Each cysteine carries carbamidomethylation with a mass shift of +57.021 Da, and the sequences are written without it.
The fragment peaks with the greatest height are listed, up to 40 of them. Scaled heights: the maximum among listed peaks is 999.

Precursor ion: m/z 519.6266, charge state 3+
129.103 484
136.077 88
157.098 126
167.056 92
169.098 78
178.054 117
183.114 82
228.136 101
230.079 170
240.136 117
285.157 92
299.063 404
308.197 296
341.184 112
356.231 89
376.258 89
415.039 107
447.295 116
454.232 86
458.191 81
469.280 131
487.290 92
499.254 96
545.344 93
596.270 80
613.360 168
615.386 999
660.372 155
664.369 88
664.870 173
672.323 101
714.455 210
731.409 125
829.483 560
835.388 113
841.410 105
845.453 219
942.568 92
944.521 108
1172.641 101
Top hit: KEELIVNADEIKR (good, 90%)
Modifications: none; Elemental formula: C67H117N19O23; Theoretical neutral mass: 1555.8570 Da; Error: +0.6 ppm; Explained intensity: 15%; From protein: Transcription termination factor Rho (rho, Q1PUV0); Residues: 399-411; Taxon: Kuenenia stuttgartiensis; Neutral mass: 1555.858 Da; Residues whose order the peaks leave open: K1-I5, E10-R13
What each peak is:
* 240.136 = b2-H2O
* 545.344 = y4
* 613.360 = b5
* 660.372 = y5
* 731.409 = y6
* 845.453 = y7
* 944.521 = y8
Another precursor seems to contribute: AGVGVDNIDVPAATKK [z=3] - b3 228.136, b4 285.157, y3 376.258, y4 447.295, b6 499.254, y6 615.386, y7 714.455, y8 829.483, b9 841.410, y9 942.568

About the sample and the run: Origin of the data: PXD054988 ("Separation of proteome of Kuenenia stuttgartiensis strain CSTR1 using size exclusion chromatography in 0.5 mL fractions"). Organism of origin: Candidatus Kuenenia stuttgartensis. The sample: run type: fraction series; strain: CSTR1; material: cell extract; extract: size exclusion fraction F18 (0.5 mL); fraction: F18. Cleavage enzyme: trypsin. MS/MS on Orbitrap Fusion, fragmentation by HCD.